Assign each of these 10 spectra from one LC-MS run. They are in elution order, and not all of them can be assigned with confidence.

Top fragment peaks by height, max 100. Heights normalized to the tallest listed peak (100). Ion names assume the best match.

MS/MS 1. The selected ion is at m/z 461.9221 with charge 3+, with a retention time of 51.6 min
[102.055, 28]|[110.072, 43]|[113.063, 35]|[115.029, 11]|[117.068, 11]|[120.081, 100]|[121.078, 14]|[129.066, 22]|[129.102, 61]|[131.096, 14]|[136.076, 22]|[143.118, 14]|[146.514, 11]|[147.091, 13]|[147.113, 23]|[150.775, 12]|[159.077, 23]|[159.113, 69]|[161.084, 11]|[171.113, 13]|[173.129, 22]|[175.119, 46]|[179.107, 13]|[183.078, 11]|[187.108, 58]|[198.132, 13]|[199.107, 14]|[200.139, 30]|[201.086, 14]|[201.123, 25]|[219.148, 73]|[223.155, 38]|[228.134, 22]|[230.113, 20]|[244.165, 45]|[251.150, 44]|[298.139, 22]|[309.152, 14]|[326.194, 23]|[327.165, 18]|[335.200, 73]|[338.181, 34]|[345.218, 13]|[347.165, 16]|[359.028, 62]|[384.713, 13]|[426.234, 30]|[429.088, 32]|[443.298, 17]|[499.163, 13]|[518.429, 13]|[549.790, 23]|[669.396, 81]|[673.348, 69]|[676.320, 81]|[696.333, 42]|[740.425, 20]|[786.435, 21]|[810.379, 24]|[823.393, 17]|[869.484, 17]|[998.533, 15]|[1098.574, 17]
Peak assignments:
ion	m/z
y1 +K	147.113
y2 +P	244.165
y4 +AK	443.298
y6 +PE	669.396
y6²⁺	335.200
y7 +A	740.425
y8 +E	869.484
y11 +TGA	1098.574
y11²⁺	549.790
b2 +VS	187.108
y1-H2O	129.102
y6-H2O²⁺	326.194
b5-H2O	426.234
a2	159.113
internal TGA	230.113
internal EAP	298.139
E immonium	102.055
Possible identities: {"VSVTGAEAPEAKPK": 0.99}

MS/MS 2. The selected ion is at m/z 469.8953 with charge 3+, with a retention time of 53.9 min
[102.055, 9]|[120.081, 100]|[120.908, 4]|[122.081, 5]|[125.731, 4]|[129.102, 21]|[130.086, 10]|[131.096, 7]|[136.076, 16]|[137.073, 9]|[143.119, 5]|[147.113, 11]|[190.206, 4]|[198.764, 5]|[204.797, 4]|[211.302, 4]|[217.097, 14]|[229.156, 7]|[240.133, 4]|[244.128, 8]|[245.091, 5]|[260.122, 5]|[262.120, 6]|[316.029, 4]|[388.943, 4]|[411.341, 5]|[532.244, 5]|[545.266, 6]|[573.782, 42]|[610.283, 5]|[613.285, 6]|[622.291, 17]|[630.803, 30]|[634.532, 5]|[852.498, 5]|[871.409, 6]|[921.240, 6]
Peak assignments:
ion	m/z
y1 +K	147.113
y6	610.283
y10²⁺	545.266
y11²⁺ +G	573.782
y12²⁺ +N	630.803
b2 +FN	262.120
y1-H2O	129.102
y1-NH3	130.086
y12-NH3²⁺	622.291
b2-NH3	245.091
E immonium	102.055
F immonium	120.081
Y immonium	136.076
Possible identities: {"FNGPRPEGGYGEK": 0.90}

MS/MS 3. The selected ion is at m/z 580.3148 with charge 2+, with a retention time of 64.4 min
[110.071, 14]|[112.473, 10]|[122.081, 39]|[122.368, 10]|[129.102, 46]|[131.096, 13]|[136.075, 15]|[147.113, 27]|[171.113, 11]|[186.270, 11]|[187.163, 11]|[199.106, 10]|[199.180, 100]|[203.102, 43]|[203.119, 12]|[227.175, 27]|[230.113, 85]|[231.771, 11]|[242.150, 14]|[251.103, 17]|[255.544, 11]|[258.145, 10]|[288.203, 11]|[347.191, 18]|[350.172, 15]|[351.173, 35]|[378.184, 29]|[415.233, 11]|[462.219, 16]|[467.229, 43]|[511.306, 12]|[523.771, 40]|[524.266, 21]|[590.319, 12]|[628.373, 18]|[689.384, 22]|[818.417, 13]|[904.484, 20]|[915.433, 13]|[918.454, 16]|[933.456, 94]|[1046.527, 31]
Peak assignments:
ion	m/z
y1 +K	147.113
y3 +AE	347.191
y4 +D	462.219
y5 +K	590.319
y6 +V	689.384
y7 +E	818.417
y8 +D	933.456
y8²⁺	467.229
y9 +L	1046.527
y9²⁺	523.771
b2 +IL	227.175
y1-H2O	129.102
y2-H2O	258.145
y8-H2O	915.433
a2	199.180
Possible identities: {"ILDEVKDAEK": 0.99}

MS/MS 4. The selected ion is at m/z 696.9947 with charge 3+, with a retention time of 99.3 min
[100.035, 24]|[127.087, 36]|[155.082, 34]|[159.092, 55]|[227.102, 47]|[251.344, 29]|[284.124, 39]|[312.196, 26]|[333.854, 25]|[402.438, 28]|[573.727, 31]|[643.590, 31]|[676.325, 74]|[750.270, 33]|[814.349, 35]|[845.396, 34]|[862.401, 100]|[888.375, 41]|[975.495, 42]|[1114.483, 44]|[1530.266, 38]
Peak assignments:
ion	m/z
y6	676.325
y7 +W	862.401
y8 +I	975.495
b8	888.375
b10 +PE	1114.483
b7-NH3	814.349
internal GP-CO	127.087
internal GP	155.082
internal PE	227.102
internal GPE	284.124
W immonium	159.092
Possible identities: {"QAHYETTGPEIWNQTEGK": 0.60, "anything else": 0.40}

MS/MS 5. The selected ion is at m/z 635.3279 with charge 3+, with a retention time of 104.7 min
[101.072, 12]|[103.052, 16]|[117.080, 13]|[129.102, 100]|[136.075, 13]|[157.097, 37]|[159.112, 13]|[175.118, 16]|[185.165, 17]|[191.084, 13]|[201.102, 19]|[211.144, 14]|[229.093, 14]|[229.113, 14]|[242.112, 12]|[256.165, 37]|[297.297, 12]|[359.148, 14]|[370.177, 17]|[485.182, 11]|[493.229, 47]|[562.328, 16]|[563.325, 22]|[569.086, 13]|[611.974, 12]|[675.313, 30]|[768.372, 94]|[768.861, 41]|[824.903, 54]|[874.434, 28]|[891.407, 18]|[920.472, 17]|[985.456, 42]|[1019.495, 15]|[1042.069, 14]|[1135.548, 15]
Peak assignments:
ion	m/z
y1 +R	175.118
y7	891.407
y8 +K	1019.495
y11²⁺ +NTD	675.313
y13²⁺ +SV	768.372
y14²⁺ +L	824.903
y15²⁺ +V	874.434
b2 +GV	157.097
b3 +V	256.165
a2	129.102
Possible identities: {"GVVLSVNTDKTDEEELR": 0.90}

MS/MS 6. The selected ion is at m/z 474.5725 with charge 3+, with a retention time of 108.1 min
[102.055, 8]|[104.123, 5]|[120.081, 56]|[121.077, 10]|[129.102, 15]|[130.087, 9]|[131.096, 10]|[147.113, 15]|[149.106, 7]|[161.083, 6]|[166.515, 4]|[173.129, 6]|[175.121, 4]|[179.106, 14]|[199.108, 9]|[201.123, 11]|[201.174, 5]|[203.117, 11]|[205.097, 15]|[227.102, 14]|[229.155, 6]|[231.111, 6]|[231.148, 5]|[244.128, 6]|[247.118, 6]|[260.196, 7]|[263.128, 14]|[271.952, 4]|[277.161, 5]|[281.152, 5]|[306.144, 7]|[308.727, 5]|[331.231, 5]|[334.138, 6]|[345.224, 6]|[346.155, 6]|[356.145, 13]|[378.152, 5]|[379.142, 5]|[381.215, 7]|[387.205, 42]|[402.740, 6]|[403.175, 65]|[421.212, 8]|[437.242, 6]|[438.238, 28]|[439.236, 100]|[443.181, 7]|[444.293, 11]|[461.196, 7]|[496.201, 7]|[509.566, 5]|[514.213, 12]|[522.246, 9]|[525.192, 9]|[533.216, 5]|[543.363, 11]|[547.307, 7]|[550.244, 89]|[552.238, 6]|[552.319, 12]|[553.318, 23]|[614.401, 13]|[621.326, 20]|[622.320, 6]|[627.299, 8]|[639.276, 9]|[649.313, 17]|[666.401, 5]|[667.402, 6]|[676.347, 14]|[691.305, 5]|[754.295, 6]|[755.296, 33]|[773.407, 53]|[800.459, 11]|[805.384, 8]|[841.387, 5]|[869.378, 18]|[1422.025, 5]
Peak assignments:
ion	m/z
y1 +K	147.113
y2 +I	260.196
y3 +A	331.231
y5 +ES	547.307
y6 +E	676.347
y7 +P	773.407
y7²⁺	387.205
b3 +RMD	403.175
b4 +F	550.244
b5 +V	649.313
y1-H2O	129.102
y1-NH3	130.087
y4-NH3²⁺	201.123
b4-NH3	533.216
a4	522.246
internal PEE	356.145
internal PEESA	514.213
internal PEESAI	627.299
E immonium	102.055
F immonium	120.081
Possible identities: {"RMDFVPEESAIK": 0.90}

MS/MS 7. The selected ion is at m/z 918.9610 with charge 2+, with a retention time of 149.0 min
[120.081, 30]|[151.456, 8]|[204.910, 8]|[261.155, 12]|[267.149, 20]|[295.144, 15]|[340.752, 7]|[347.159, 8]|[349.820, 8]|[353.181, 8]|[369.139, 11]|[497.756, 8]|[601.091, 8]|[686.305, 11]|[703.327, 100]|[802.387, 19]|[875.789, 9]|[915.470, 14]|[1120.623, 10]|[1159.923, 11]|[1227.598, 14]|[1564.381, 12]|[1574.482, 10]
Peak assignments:
ion	m/z
y2 +NK	261.155
y6	703.327
y7 +V	802.387
y8 +I	915.470
b2 +FF	295.144
y6-NH3	686.305
a2	267.149
F immonium	120.081
Possible identities: {"FFEEQLQIVPTDENK": 0.90}

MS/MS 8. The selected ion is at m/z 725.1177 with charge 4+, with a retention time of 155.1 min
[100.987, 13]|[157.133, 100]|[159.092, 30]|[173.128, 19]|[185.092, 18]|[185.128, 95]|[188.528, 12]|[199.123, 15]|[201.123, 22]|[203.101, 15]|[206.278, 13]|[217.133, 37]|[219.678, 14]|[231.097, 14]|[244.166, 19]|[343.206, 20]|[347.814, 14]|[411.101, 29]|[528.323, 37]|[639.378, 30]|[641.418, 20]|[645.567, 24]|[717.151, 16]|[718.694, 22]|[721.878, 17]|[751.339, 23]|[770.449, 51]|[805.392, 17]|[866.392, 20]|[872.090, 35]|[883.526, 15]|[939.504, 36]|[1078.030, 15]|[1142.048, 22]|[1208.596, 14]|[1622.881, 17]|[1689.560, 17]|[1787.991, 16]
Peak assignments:
ion	m/z
y3 +PAR	343.206
y5 +GK	528.323
y6 +I	641.418
y7 +E	770.449
y8 +L	883.526
y19³⁺	718.694
y20²⁺ +E	1142.048
y23³⁺ +TTE	872.090
b2 +AL	185.128
a2	157.133
internal VT-CO	173.128
internal TT-H2O	185.092
internal VT	201.123
internal TT	203.101
internal TE	231.097
W immonium	159.092
Possible identities: {"ALVTTEEGQGSHDFIENWLEIGKPAR": 0.90}

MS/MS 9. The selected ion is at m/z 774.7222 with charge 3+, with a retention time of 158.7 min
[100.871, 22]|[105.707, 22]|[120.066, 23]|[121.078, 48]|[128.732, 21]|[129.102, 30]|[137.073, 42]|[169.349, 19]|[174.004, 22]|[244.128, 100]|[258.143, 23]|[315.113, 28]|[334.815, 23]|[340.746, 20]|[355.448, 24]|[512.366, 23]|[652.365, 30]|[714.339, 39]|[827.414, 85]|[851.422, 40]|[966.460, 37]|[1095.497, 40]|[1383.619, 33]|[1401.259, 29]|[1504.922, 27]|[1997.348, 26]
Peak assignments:
ion	m/z
y7	851.422
y8 +D	966.460
y9 +E	1095.497
b6	714.339
b7 +L	827.414
y1-H2O	129.102
y2-NH3	258.143
Possible identities: {"KQEAEQLLSSLEDGLQDYQK": 0.90}

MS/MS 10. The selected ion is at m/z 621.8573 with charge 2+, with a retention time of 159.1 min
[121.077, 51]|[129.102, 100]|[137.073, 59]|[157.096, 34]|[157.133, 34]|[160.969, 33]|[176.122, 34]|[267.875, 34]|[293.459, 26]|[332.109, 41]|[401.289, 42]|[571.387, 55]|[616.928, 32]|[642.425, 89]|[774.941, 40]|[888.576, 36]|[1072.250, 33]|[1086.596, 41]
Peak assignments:
ion	m/z
y3 +IIR	401.289
y5 +GI	571.387
y6 +A	642.425
b2 +GV	157.096
a2	129.102
internal TDD	332.109
Possible identities: {"GVTDDLAGIIIR": 0.90}

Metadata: Sample: Physcomitrium patens. Recorded for this sample: material: protonema; treatment: low light; mixed genotypes: wild type background (plastid roGFP2 sensor line) and gr1 knockout. For digestion, trypsin was used. Fragmentation by HCD; spectra measured on Q Exactive.